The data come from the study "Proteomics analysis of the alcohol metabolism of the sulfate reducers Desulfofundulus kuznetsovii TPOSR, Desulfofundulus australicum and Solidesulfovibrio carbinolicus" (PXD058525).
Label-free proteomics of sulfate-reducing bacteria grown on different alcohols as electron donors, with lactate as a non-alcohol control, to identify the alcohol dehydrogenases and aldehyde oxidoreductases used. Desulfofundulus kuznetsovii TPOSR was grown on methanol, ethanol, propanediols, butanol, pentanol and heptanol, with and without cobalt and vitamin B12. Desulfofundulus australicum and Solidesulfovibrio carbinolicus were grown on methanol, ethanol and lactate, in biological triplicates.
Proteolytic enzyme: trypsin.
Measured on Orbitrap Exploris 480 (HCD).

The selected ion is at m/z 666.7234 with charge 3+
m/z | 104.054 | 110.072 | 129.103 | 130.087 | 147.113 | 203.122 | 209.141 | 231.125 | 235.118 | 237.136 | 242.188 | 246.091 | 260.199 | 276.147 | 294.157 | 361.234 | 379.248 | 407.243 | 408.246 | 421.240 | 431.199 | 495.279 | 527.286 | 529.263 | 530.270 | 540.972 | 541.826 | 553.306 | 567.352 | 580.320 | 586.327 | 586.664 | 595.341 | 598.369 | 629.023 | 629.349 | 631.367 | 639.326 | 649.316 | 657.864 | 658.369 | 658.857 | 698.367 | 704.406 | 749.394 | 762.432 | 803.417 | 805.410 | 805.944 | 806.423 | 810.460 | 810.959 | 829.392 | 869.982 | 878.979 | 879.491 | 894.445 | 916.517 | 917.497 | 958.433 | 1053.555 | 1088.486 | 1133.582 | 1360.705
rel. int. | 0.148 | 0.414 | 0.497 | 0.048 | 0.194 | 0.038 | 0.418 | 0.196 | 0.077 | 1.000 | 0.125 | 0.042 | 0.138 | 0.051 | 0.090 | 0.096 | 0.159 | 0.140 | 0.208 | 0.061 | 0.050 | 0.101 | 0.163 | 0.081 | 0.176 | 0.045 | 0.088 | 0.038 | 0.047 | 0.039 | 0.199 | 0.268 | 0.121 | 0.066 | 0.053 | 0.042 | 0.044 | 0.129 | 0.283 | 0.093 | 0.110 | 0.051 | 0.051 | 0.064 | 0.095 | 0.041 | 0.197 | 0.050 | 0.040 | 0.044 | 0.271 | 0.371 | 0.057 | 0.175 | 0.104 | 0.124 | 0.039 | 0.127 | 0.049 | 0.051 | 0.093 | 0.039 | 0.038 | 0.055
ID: IKHPKELVHLGDELELK, probability 0.99
PTMs: none | Monoisotopic mass: 1997.1310 Da | Precursor error: +8.7 ppm | Matched intensity: 47% | Protein match: Small ribosomal subunit protein bS1 (C3Y92_01540, A0A4P6HG13) | Residues: 244-260 | Measured neutral mass: 1997.148 Da
Explained peaks: y1 147.113; y2 260.199; y5 631.367; y7 803.417; y8 916.517; y9 1053.555; y9^2+ 527.286; y14^2+ 810.460; y15^2+ 878.979; y15^3+ 586.327; y16^3+ 629.023; b2 242.188; b3 379.248; b9^2+ 541.826; b10^2+ 598.369; b15^2+ 869.982; y1-18 129.103; y1-17 130.087; b3-18 361.234; int(VHLG) 407.243; int(PKELV) 567.352; imm H 110.072; y15^3+ 13C 586.664; y14^2+ 13C 810.959